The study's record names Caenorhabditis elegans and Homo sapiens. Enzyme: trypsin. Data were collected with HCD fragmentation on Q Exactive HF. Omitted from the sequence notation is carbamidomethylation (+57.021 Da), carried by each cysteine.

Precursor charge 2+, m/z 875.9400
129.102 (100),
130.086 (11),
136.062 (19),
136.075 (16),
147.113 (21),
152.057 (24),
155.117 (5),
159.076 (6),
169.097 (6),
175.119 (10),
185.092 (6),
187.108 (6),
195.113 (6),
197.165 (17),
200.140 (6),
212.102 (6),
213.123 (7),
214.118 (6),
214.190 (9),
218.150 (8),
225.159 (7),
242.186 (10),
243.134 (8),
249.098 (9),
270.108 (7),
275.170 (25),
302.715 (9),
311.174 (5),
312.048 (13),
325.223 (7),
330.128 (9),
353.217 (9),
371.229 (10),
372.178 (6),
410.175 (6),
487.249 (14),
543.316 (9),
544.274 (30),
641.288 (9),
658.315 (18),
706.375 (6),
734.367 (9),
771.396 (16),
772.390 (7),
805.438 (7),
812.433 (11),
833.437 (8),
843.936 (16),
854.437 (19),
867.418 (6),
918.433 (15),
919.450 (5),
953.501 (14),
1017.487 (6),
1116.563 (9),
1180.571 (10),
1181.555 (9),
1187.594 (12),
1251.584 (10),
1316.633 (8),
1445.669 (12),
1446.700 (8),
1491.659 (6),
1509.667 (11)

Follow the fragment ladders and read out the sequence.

With a charge of 2+, the precursor at m/z 875.9400 amounts to 1749.865 Da as a neutral molecule.

y ladder, starting at 19.018 for water plus a proton, read from the C-terminus:
y1 147.113: +128.095 = K
y2 218.150: +71.037 = A
y3 275.170: +57.020 = G
y5 487.249: +212.079 = tentatively D + P, order unknown
y6 544.274: +57.025 = G
y7 658.315: +114.041 = N
y8 771.396: +113.081 = L/I
y9 918.433: +147.037 = M(+15.99)
y10 1017.487: +99.054 = V
y12 1251.584: +234.097 = tentatively A + Y, or F + S, or H + P, order unknown
y14 1509.667: +258.083 = possibly E + E
The last y ion falls 241.21 short of MH+, which corresponds to an unassigned stretch

Series: b; read from: N-terminus; start: a proton (1.007):
b2 242.186: +241.179 = tentatively K + L/I, order unknown
b3 371.229: +129.043 = E
b? 734.367: +363.138 = an unassigned stretch
b? 833.437: +99.070 = V

Across the two ladders, b 371.229 to the complement of y 1251.584: 129.07 = E

These steps get as far as [241.179]EE[234.097]VM[+15.9949]LNG[212.079]GAK, leaving the gaps open. Any L could be I.

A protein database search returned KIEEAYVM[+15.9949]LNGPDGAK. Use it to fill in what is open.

241.179: KI, 241.179 by calculation
234.097: AY, 234.100 by calculation
212.079: PD, 212.080 by calculation
Its calculated mass is 1749.861 Da, and the precursor gives 1749.865.

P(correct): 0.99
What each peak is:
y1-H2O: 129.102
y1-NH3: 130.086
immonium Y: 136.075
y1: 147.113
y2-H2O: 200.140
a2: 214.190
y2: 218.150
b2-NH3: 225.159
b2: 242.186
internal GPD: 270.108
y3: 275.170
internal EEA: 330.128
b3-H2O: 353.217
b3: 371.229
internal IEE: 372.178
internal YVM[+15.9949]: 410.175
y5: 487.249
y6: 544.274
y7-NH3: 641.288
y7: 658.315
a6: 706.375
b6: 734.367
y8: 771.396
a7: 805.438
b7: 833.437
p-CH4SO++: 843.936
y9-CH4SO: 854.437
p-NH3++: 867.418
y9: 918.433
y10-CH4SO: 953.501
y10: 1017.487
y11-CH4SO: 1116.563
y11: 1180.571
y12: 1251.584
y14-H2O: 1491.659
y14: 1509.667